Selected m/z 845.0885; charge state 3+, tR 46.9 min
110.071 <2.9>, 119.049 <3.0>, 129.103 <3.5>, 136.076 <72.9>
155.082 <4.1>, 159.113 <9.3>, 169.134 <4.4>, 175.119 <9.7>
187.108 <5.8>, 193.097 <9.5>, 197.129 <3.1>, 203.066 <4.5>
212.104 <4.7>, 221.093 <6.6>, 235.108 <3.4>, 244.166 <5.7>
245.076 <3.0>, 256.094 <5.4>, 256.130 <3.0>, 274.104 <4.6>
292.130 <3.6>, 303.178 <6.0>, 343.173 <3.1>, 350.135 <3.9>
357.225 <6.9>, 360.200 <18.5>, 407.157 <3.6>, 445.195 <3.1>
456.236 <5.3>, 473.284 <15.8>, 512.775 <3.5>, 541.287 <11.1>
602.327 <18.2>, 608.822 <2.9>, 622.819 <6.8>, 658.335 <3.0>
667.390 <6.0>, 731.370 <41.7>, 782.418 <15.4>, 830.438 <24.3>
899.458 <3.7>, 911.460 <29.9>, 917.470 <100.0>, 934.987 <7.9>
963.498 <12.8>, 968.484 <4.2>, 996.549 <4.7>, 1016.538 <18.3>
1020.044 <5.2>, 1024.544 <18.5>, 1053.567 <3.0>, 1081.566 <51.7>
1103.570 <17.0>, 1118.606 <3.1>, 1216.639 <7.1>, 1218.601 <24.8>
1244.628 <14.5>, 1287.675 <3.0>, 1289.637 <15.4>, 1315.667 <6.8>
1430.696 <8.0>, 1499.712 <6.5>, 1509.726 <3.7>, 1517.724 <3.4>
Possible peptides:
  LSRPNVDELGYADSVSVEEIGGAR	0.99
Chemical formula: C107H173N31O40
Order taken from the database: L1-R3, P4-V6, G22-A23
Marked peaks:
917.470 y9
136.076 immonium Y
1081.566 b10
731.370 y7
911.460 b8
1218.601 y12
830.438 y8
1024.544 b9
360.200 y4
1016.538 y10
602.327 y6
1103.570 y11
473.284 y5
1289.637 y13
782.418 b7
1244.628 b11
541.287 b10++
175.119 y1
193.097 int GY-CO
159.113 int SV-CO
1430.696 b13
1216.639 a11
357.225 b3
1315.667 b12
622.819 b11++
221.093 int GY
1499.712 b14-H2O
303.178 y3
667.390 b6
187.108 int SV
256.094 int ADS-H2O
456.236 b8++
212.104 int PN
996.549 a9
274.104 int ADS
203.066 int DS
350.135 int YAD
1509.726 y15
899.458 y9-H2O
292.130 int GYA
407.157 int GYAD
512.775 b9++
1517.724 b14
235.108 int YA
343.173 y4-NH3
445.195 int SVEE
1287.675 a12
658.335 b12++
245.076 int DE
1053.567 a10

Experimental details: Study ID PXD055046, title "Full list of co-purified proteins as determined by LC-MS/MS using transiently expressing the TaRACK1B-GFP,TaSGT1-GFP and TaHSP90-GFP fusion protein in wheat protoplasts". The sample material stems from Triticum aestivum. Sample details: material: protoplasts; genotype: transient expression of TaSGT1-GFP; treatment: bait TaSGT1-GFP; time: 16 h after transfection; extract: immunoprecipitation eluate. The peptides result from digestion with trypsin. Peptides were fragmented with HCD.